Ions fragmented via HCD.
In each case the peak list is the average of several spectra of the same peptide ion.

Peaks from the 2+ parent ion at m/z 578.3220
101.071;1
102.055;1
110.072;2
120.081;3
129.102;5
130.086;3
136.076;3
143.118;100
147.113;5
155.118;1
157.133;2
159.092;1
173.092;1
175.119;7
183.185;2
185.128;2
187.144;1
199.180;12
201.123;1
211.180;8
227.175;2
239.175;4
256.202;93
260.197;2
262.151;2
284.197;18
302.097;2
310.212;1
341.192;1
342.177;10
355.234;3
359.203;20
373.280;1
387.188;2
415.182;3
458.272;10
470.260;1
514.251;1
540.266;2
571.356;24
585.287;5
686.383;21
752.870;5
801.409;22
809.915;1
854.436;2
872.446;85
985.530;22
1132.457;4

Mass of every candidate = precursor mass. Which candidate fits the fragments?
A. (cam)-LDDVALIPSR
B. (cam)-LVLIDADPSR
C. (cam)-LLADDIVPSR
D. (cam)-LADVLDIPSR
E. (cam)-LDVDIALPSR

The answer is C. Count of matched b and y ions: 4 for A, 5 for B, 13 for C, 4 for D and 4 for E.

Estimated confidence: 0.99
Fragment annotation: 175.119 is y1+; 262.151 is y2+; 359.203 is y3+; 458.272 is y4+; 571.356 is y5+; 686.383 is y6+; 801.409 is y7+; 872.446 is y8+; 985.530 is y9+; 284.197 is b2+; 355.234 is b3+; 470.260 is b4+; 585.287 is b5+; 341.192 is y3-H2O+; 342.177 is y3-NH3+; 854.436 is y8-H2O+; 143.118 is a1+; 256.202 is a2+; 157.133 is internal LA-CO; 185.128 is internal LA; 302.097 is internal ADD; 310.212 is internal IVP; 415.182 is internal LADD